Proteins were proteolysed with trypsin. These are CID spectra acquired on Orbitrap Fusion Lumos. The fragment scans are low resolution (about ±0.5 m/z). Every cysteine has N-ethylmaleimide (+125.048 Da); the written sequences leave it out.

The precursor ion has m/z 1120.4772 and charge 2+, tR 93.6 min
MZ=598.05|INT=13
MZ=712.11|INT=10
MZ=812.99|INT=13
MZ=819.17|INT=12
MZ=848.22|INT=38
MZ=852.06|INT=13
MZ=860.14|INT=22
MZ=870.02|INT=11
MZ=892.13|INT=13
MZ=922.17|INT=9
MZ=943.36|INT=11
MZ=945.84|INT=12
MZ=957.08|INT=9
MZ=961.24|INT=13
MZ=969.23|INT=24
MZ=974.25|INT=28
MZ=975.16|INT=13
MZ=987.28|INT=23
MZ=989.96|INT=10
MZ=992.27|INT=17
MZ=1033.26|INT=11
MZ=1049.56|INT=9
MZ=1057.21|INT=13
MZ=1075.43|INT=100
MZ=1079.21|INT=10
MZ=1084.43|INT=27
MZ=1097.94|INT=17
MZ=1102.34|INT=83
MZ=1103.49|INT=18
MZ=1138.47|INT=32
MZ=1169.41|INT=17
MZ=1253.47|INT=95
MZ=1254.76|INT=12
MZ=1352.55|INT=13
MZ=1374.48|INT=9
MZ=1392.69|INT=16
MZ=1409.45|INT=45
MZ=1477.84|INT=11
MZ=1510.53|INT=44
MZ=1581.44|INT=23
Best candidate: ELGDDEATGVDYDYVEALEH
Conf.: highly likely, 90%
Competing matches: none
PTMs: none
Monoisotopic mass: 2238.9441 Da
Intensity explained: 53%
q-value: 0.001
Peptide ends: one end was not made by the enzyme
Peak identities:
MZ=598.05|INT=13 (y5)
MZ=712.11|INT=10 (b7-H2O)
MZ=812.99|INT=13 (unassigned)
MZ=819.17|INT=12 (unassigned)
MZ=848.22|INT=38 (unassigned)
MZ=852.06|INT=13 (unassigned)
MZ=860.14|INT=22 (y7 or a9)
MZ=870.02|INT=11 (b9-H2O)
MZ=892.13|INT=13 (unassigned)
MZ=922.17|INT=9 (unassigned)
MZ=943.36|INT=11 (unassigned)
MZ=945.84|INT=12 (unassigned)
MZ=957.08|INT=9 (unassigned)
MZ=961.24|INT=13 (unassigned)
MZ=969.23|INT=24 (b10-H2O)
MZ=974.25|INT=28 (unassigned)
MZ=975.16|INT=13 (unassigned)
MZ=987.28|INT=23 (b10)
MZ=989.96|INT=10 (unassigned)
MZ=992.27|INT=17 (unassigned)
MZ=1033.26|INT=11 (unassigned)
MZ=1049.56|INT=9 (unassigned)
MZ=1057.21|INT=13 (unassigned)
MZ=1075.43|INT=100 (unassigned)
MZ=1079.21|INT=10 (unassigned)
MZ=1084.43|INT=27 (b11-H2O)
MZ=1097.94|INT=17 (unassigned)
MZ=1102.34|INT=83 (b11)
MZ=1103.49|INT=18 (b11 isotope)
MZ=1138.47|INT=32 (y9)
MZ=1169.41|INT=17 (unassigned)
MZ=1253.47|INT=95 (y10)
MZ=1254.76|INT=12 (unassigned)
MZ=1352.55|INT=13 (y11)
MZ=1374.48|INT=9 (unassigned)
MZ=1392.69|INT=16 (unassigned)
MZ=1409.45|INT=45 (y12)
MZ=1477.84|INT=11 (unassigned)
MZ=1510.53|INT=44 (y13)
MZ=1581.44|INT=23 (y14)